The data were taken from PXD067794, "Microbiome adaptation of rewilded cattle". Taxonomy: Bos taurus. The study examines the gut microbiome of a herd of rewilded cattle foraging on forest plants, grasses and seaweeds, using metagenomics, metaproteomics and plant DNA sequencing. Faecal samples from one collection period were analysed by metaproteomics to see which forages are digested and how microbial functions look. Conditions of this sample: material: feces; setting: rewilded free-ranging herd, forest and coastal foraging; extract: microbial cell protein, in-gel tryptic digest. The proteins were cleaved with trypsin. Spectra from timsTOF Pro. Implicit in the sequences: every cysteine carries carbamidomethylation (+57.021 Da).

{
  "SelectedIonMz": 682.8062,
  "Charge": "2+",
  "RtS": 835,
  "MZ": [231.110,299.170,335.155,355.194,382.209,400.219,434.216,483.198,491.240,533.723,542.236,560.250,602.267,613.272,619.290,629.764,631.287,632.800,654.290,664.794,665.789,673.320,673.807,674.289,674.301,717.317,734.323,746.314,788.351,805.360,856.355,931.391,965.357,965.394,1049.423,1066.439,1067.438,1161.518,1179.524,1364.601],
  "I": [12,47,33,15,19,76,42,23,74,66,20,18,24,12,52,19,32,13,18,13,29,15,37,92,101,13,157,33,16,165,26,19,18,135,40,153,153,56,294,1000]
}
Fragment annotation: 434.216 (y3) | 491.240 (y4) | 619.290 (y5) | 734.323 (y6) | 805.360 (y7) | 965.394 (y8) | 483.198 (y8^2) | 1066.439 (y9) | 533.723 (y9^2) | 1179.524 (y10) | 654.290 (y11^2) | 299.170 (b3) | 400.219 (b4) | 560.250 (b5) | 631.287 (b6) | 746.314 (b7) | 931.391 (b9) | 602.267 (y5-17) | 1049.423 (y9-17) | 1161.518 (y10-18) | 382.209 (b4-18) | 542.236 (b5-18) | 613.272 (b6-18) | 856.355 (b8-18) | 673.807 (prec-18^2) | 674.289 (prec-17^2) | 1364.601 (prec) | 1067.438 (y9 iso1)
Candidate peptides:
1. GQITCADQGVCR (99%)
Modifications: only the fixed ones
Backbone bonds with an ion: 9 of 11